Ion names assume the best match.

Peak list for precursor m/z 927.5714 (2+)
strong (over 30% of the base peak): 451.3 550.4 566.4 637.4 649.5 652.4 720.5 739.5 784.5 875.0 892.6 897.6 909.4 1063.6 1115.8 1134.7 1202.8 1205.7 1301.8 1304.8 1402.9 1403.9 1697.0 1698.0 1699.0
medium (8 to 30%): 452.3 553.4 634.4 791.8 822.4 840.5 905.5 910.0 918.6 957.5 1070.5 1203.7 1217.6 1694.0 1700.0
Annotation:
- y1, 451.3
- b1, 452.3
- y2, 550.4
- b2, 553.4
- b3-H2O, 634.4
- y3, 649.5
- b3, 652.4
- y4, 720.5
- b4, 739.5
- parent-H2O++, 918.6
- b7, 1063.6
- y8, 1115.8
- b8, 1134.7
- y9, 1202.8
- y9 isotope, 1203.7
- b9, 1205.7
- y10, 1301.8
- b10, 1304.8
- y11, 1402.9
- b11, 1403.9
Suggested sequence: (tmtpro)-FTVSPNLAAVVK(tmtpro)
Estimated confidence: high
Mods: a TMTpro tag on the N-terminus and a TMTpro tag on K12
Formula: C74[13C]14H146N16[15N]4O22
Precursor mass error: +0.6 ppm
Intensity explained: 60%
Cleavages seen: 9 of 11
Species: Streptomyces formicae

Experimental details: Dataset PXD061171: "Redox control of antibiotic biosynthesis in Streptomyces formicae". Sample from Streptomyces formicae. Recorded for this sample: material: whole-cell biomass; medium: SFM agar; time: 5 days growth. The proteins had been digested by trypsin. These are CID spectra acquired on Orbitrap Eclipse. Fragments were measured at unit resolution, so match them within 0.5 m/z.